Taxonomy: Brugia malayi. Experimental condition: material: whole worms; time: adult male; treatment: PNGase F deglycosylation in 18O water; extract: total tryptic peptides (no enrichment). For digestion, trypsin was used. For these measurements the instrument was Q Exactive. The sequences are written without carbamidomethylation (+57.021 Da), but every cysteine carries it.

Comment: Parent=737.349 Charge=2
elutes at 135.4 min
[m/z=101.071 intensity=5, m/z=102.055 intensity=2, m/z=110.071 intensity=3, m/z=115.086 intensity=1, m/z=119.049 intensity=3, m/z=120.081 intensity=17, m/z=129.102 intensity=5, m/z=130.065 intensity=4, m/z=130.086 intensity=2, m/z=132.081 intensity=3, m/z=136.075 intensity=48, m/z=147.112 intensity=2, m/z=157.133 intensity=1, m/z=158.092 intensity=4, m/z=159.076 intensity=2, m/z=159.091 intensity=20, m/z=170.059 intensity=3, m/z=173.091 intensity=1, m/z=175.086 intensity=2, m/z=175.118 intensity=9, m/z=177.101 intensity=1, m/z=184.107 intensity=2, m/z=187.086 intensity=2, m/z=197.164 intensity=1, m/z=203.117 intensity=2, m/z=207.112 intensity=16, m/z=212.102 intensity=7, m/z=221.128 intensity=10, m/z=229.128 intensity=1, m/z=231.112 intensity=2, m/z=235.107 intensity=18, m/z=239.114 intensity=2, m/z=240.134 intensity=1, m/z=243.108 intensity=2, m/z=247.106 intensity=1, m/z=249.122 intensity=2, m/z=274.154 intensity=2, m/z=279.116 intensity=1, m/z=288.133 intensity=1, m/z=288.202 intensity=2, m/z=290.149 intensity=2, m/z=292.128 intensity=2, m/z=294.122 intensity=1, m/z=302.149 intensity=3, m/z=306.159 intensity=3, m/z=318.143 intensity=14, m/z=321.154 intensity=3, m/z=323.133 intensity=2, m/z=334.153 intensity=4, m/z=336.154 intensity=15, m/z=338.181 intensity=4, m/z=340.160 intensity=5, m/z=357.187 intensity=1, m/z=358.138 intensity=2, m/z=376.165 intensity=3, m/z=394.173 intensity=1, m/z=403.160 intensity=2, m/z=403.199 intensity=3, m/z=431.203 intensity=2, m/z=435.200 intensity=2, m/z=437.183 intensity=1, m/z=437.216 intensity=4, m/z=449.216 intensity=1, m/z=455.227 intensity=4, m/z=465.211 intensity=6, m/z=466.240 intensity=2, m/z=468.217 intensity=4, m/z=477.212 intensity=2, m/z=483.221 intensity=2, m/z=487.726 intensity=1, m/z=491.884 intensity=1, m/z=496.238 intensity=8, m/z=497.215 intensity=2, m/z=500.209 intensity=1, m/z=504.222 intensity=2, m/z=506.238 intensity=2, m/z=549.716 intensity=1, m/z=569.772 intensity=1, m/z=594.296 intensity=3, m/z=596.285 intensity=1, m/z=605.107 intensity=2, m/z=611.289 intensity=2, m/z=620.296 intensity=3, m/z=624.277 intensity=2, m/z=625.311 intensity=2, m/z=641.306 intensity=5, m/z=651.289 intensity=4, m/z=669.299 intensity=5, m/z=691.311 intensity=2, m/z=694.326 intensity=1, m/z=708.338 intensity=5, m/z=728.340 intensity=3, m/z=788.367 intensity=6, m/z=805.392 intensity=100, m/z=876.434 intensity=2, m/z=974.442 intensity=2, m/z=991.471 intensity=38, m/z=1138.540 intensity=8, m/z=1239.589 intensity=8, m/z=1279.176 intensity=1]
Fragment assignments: 175.118 y1 +R; 338.181 y2 +Y; 466.240 y3 +Q; 594.296 y4 +Q; 708.338 y5 +N; 805.392 y6 +P; 403.199 y6^2+; 991.471 y7 +W; 496.238 y7^2+; 1138.540 y8 +F; 569.772 y8^2+; 1239.589 y9 +T; 620.296 y9^2+; 235.107 b2 +YA; 336.154 b3 +T; 483.221 b4 +F; 669.299 b5 +W; 158.092 y1-NH3; 321.154 y2-NH3; 449.216 y3-NH3; 691.311 y5-NH3; 788.367 y6-NH3; 974.442 y7-NH3; 487.726 y7-NH3^2+; 611.289 y9-H2O^2+; 318.143 b3-H2O; 465.211 b4-H2O; 651.289 b5-H2O; 207.112 a2; 455.227 a4; 641.306 a5; 728.340 parent-H2O^2+; 173.091 int. AT; 184.107 int. PN-CO; 212.102 int. PN; 221.128 int. TF-CO; 231.112 int. TF-H2O; 243.108 int. NQ; 249.122 int. TF; 292.128 int. QY; 306.159 int. FW-CO; 334.153 int. FW; 340.160 int. PNQ; 431.203 int. FWP; 435.200 int. TFW; 468.217 int. PNQQ; 506.238 int. ATFW; 101.071 imm Q; 120.081 imm F; 136.075 imm Y; 159.091 imm W
Peptide call: YATFWPNQQYR
Estimated confidence: 0.99
Runners-up: n/a
Modifications: none | Intensity explained: 83% | Bond coverage: 9 of 10 | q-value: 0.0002 | Protein: Bm220 (Bm220, A0A0K0J4W9) | Residues: 26-36 | Taxon: Brugia malayi | Stretches of unproven order: Y1-A2